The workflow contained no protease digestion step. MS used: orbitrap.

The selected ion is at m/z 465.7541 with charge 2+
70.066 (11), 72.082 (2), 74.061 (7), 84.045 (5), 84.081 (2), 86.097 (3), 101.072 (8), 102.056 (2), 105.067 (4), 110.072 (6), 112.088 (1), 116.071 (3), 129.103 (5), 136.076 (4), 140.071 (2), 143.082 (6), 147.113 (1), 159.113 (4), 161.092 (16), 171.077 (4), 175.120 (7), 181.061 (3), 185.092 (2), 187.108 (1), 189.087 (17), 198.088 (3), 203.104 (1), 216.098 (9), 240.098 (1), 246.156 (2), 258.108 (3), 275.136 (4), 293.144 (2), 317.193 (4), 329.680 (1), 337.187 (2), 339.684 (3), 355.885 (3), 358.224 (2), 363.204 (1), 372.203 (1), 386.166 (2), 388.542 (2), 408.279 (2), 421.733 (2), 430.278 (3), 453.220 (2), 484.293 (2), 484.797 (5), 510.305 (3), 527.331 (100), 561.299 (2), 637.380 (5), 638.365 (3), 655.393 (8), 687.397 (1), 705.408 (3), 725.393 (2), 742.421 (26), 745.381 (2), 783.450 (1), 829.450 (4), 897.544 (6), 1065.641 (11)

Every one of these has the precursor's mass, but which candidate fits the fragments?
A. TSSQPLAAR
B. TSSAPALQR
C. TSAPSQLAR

Choice A (TSSQPLAAR).

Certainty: very high
Interpreted peaks: {"70.07": "imm. P", "74.06": "a1", "84.05": "imm. Q-17", "86.10": "imm. L/I", "101.07": "imm. Q", "112.09": "imm. R-17", "143.08": "int. AA", "161.09": "a2", "171.08": "b2-18", "175.12": "y1", "189.09": "b2", "198.09": "int. SQ-18", "216.10": "int. SQ", "246.16": "y2", "258.11": "b3-18", "317.19": "y3", "363.20": "y7-17^2", "386.17": "b4-18", "430.28": "y4", "510.31": "y5-17", "527.33": "y5", "638.37": "y6-17", "655.39": "y6", "725.39": "y7-17", "742.42": "y7", "829.45": "y8"}